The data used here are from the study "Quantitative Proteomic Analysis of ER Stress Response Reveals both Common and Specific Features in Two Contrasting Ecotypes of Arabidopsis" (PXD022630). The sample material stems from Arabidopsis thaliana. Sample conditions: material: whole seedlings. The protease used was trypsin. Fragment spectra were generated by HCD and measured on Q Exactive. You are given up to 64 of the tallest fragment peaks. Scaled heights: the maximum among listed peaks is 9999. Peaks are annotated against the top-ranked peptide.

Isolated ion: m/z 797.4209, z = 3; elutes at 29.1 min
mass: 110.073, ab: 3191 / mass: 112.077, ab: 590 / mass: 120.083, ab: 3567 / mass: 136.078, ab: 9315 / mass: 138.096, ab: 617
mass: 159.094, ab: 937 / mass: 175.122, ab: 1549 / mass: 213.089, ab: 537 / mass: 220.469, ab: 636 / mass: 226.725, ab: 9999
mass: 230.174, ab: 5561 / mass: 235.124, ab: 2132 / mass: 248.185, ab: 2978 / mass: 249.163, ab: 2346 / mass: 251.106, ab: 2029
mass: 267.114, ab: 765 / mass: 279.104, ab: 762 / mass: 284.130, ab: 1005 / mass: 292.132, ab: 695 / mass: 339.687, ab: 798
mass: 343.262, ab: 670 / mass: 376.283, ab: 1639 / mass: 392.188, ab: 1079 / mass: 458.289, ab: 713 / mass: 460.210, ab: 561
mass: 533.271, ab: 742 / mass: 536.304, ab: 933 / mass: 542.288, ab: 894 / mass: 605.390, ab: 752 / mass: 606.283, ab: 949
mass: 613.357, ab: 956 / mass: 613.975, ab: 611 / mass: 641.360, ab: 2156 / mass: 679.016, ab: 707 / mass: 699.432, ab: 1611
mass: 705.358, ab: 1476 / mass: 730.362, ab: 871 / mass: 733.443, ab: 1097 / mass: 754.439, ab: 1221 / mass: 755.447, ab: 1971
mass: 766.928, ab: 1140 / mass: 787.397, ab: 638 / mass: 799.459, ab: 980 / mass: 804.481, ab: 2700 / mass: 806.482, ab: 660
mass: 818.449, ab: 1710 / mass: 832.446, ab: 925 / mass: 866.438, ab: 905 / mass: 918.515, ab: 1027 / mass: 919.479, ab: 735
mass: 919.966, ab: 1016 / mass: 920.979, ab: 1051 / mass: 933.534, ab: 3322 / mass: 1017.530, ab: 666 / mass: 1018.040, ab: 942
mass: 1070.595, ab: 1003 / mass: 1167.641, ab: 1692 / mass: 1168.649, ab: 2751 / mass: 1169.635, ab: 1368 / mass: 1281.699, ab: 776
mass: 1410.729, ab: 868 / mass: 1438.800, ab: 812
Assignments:
m/z 175.12: y1
m/z 605.39: y5
m/z 733.44: y6
m/z 804.48: y7
m/z 933.53: y8
m/z 1070.60: y9
m/z 1167.64: y10
m/z 1281.70: y11
m/z 641.36: y11²⁺
m/z 606.28: b3
m/z 705.36: b4
m/z 818.45: b5
m/z 542.29: b3-CH4SO
m/z 754.44: b5-CH4SO
m/z 110.07: immonium H
m/z 120.08: immonium F
m/z 136.08: immonium Y
m/z 230.17: intact tag
Best match: (+229.16)-DM(+15.99)NVLYQNPHEAQLLFGR
Probability: 99%
Next best: nothing close
Intensity explained: 43% | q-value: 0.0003 | Observed mass: 2389.241 Da